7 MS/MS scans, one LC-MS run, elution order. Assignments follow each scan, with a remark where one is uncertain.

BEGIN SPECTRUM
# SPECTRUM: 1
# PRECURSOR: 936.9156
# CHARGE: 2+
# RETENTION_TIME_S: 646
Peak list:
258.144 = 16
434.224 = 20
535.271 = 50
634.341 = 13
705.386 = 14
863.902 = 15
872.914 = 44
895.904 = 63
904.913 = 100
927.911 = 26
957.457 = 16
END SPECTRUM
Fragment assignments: y4 at 434.224, y5 +T at 535.271, y6 +V at 634.341, y7 +A at 705.386, y9 +HD at 957.457, y2-H2O at 258.144, p-CH4SO 2+ at 904.913, p-H2O 2+ at 927.911
Hits: {"EAM[+15.9949]GVM[+15.9949]QHHDAVTGTEK": "fairly confident"}

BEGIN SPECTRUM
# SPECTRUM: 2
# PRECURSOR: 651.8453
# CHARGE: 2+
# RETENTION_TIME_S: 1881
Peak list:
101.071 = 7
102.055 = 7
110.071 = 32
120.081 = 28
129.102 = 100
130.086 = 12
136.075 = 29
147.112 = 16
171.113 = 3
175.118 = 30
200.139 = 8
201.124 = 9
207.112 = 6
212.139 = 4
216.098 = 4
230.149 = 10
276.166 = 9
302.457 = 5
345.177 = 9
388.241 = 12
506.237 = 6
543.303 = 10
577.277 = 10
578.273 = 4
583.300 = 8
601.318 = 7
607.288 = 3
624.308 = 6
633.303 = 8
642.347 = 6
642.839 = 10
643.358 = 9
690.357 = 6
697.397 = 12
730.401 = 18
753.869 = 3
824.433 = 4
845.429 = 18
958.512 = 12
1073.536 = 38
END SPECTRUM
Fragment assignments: y1 +R at 175.118, y5 at 643.358, y6 +S at 730.401, y7 +D at 845.429, y8 +I at 958.512, y9 +D at 1073.536, y10 2+ +K at 601.318, b2 +TK at 230.149, b3 +D at 345.177, b2-H2O at 212.139, p-H2O 2+ at 642.839, imm H at 110.071, imm F at 120.081
Hits: {"TKDIDSFHLAR": "confident"}

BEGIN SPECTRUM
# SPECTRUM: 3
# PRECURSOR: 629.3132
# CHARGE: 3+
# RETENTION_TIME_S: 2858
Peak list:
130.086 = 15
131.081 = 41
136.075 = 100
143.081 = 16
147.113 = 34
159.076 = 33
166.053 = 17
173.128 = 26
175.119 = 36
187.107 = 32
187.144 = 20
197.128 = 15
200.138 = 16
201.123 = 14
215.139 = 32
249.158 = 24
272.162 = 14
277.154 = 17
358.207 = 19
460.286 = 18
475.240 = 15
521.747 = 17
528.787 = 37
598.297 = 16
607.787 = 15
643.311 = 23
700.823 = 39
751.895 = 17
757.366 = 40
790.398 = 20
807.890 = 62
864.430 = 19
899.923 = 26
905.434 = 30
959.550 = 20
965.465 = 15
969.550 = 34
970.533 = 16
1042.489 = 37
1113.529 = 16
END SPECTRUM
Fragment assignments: y1 +R at 175.119, y4 +LTA at 460.286, y7 +TND at 790.398, y8 +D at 905.434, y9 +H at 1042.489, y9 2+ at 521.747, y10 +A at 1113.529, y11 2+ +T at 607.787, y12 2+ +A at 643.311, y13 2+ +D at 700.823, y14 2+ +L at 757.366, y15 2+ +T at 807.890, y16 2+ +L at 864.430, b2 +SA at 159.076, b3 +L at 272.162, a2 at 131.081, int LT-CO at 187.144, int LT-H2O at 197.128, int LT at 215.139
Hits: {"SALTLDATAHDTNDLTAR": "confident"}

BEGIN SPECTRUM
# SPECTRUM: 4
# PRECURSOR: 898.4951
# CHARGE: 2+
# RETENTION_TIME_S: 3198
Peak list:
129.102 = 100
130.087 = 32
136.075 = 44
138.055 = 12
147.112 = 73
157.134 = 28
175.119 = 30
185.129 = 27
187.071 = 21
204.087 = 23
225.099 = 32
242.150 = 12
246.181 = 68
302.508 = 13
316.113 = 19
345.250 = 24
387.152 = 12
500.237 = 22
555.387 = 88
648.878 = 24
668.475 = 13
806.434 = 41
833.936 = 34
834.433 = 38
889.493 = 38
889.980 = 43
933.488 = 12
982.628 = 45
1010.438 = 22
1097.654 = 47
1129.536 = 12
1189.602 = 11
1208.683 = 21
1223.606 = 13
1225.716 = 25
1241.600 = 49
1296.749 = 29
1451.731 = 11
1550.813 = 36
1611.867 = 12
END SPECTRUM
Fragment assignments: y1 +K at 147.112, y2 +V at 246.181, y3 +V at 345.250, y5 +PL at 555.387, y6 +L at 668.475, y9 +GEK at 982.628, y10 +D at 1097.654, y11 +Q at 1225.716, y12 +A at 1296.749, y12 2+ at 648.878, y15 +GEE at 1611.867, y15 2+ at 806.434, b2 +AL at 185.129, b3 +G at 242.150, b5 +EE at 500.237, b12 at 1241.600, b14 +PL at 1451.731, b15 +V at 1550.813, y1-H2O at 129.102, y1-NH3 at 130.087, y11-NH3 at 1208.683, a2 at 157.134, p-H2O 2+ at 889.493, p-NH3 2+ at 889.980, int GE at 187.071, int GEE at 316.113, int GEEA at 387.152
Hits: {"ALGEEAQDGEKLPLVVK": "confident"}

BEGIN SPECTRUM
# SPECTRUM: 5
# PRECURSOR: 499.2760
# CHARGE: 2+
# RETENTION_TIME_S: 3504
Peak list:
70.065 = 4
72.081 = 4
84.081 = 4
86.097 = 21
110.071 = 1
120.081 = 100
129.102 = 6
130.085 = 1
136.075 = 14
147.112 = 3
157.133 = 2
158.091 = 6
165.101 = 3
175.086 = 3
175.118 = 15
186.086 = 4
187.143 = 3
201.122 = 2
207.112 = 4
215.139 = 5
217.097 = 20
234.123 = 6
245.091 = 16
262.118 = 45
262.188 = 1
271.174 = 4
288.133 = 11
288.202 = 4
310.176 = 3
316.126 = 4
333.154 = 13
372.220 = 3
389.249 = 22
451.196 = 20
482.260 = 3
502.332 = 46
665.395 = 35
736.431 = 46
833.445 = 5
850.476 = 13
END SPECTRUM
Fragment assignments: y1 +R at 175.118, y2 +L at 288.202, y3 +T at 389.249, y4 +I at 502.332, y5 +Y at 665.395, y6 +A at 736.431, y7 +N at 850.476, b2 +FN at 262.118, b3 +A at 333.154, y1-NH3 at 158.091, y2-NH3 at 271.174, y3-NH3 at 372.220, y7-NH3 at 833.445, b2-NH3 at 245.091, b3-NH3 at 316.126, a2 at 234.123, int NA at 186.086, int IT-CO at 187.143, int IT at 215.139, imm L/I at 86.097, imm F at 120.081, imm Y at 136.075
Hits: {"FNAYITLR": "confident"}

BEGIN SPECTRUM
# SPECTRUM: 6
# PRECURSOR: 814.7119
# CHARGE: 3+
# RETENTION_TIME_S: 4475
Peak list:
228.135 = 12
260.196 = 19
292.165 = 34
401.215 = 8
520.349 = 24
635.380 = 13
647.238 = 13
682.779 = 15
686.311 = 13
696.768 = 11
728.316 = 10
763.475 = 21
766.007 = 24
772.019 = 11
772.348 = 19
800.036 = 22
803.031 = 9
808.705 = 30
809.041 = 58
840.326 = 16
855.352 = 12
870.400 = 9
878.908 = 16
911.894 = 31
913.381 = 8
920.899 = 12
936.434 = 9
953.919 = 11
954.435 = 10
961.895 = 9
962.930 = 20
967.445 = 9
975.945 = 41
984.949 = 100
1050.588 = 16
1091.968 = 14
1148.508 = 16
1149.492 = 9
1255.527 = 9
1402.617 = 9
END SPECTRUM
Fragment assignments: no ion series assigned
Hits: no peptide assigned

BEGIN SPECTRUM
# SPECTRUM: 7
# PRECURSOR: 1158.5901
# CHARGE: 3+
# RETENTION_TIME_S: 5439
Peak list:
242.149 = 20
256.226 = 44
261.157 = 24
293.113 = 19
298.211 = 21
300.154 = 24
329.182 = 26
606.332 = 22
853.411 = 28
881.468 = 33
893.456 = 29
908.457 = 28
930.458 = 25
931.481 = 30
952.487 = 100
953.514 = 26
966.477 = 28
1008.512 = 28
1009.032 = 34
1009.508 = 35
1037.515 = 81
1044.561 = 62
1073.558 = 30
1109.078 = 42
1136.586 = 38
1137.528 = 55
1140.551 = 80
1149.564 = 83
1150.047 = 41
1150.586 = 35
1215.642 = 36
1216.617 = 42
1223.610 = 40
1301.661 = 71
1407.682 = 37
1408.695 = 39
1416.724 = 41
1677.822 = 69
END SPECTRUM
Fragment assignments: y6 at 853.411, y7 +L at 966.477, y8 +A at 1037.515, y9 +V at 1136.586, y12 +EAA at 1407.682, y15 +GNV at 1677.822, y17 2+ +LL at 952.487, y18 2+ +I at 1009.032, y19 2+ +A at 1044.561, y22 2+ +ITQ at 1215.642, b3 +INT at 329.182, y21-NH3 2+ at 1150.586, int AAV at 242.149, int AIL at 298.211, int EGL at 300.154, y12 13C at 1408.695
Hits: {"INTADDDEGLITQAILLGNVEAAVALC[+57.0215]FENKR": "fairly confident"}

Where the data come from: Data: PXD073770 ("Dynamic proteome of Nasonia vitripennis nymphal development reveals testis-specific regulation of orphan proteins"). The biological source of the sample is Nasonia vitripennis. Proteins were digested with trypsin. For these measurements the instrument was Q Exactive HF.